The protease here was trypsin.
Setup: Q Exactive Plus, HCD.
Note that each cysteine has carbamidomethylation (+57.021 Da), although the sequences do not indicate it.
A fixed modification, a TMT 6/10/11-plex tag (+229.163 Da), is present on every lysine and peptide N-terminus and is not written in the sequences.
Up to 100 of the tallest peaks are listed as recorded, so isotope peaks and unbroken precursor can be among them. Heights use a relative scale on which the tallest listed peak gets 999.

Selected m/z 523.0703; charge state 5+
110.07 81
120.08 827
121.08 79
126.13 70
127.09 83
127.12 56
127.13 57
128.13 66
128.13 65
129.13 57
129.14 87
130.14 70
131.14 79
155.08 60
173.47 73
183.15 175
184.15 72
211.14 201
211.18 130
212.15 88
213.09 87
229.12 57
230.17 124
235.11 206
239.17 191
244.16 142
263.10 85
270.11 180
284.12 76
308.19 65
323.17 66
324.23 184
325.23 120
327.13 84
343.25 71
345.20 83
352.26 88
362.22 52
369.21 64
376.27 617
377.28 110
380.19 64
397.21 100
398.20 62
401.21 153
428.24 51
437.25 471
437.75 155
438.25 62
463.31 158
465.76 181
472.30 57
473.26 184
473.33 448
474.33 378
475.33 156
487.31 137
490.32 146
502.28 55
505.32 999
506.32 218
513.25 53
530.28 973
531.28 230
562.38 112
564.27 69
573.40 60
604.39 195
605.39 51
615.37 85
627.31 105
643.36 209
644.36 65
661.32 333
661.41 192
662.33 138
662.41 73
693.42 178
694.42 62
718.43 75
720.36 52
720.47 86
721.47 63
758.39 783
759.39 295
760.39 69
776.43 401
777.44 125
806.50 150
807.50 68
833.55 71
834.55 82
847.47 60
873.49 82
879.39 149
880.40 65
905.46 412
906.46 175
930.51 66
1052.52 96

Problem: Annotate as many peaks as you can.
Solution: 505.32 y2; 530.28 b3; 120.08 imm(F); 758.39 b5; 376.27 y1; 437.25 y6++; 905.46 b6; 776.43 y5; 759.39 b5 iso1; 531.28 b3 iso1; 506.32 y2 iso1; 643.36 b4; 235.11 int. FS; 604.39 y3; 661.41 y4; 473.26 b2; 465.76 y7++; 270.11 int. GPN(deam); 906.46 b6 iso1; 437.75 y6++ iso1; 244.16 y2-H2O++; 487.31 y2-H2O; 777.44 y5 iso1; 230.17 tag ion; 377.28 y1 iso1; 397.21 int. ELGP; 1052.52 b7; 129.14 tag reporter; 213.09 int. PN(deam); 263.10 int. DF; 615.37 a4; 327.13 int. GPN(deam)G; 127.09 int. GP-CO; 345.20 b1; 873.49 y6; 131.14 tag reporter; 121.08 imm(F) iso1; 662.41 y4 iso1; 130.14 tag reporter; 126.13 tag reporter; 760.39 b5 iso2; 128.13 tag reporter; 930.51 y7; 644.36 b4 iso1; 128.13 tag reporter; 438.25 y6++ iso2; 155.08 int. GP; 127.13 tag reporter; 129.13 tag reporter; 229.12 int. ID; 127.12 tag reporter; 502.28 a3; 513.25 b3-NH3; 428.24 y6-H2O++; 605.39 y3 iso1

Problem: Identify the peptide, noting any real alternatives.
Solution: DQGIDFFSSNVELGPN(deam)GVEK - very high

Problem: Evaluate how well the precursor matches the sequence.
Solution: Referenced to the computed m/z of 523.0717, the error is -2.6 ppm.

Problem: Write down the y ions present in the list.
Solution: y1, y2, y3, y4, y5, y6 and y7.

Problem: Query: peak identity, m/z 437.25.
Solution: Assignment for m/z 437.25: y6++, i.e. the last 6 residues (PNGVEK), charge 2+.

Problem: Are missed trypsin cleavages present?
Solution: None present.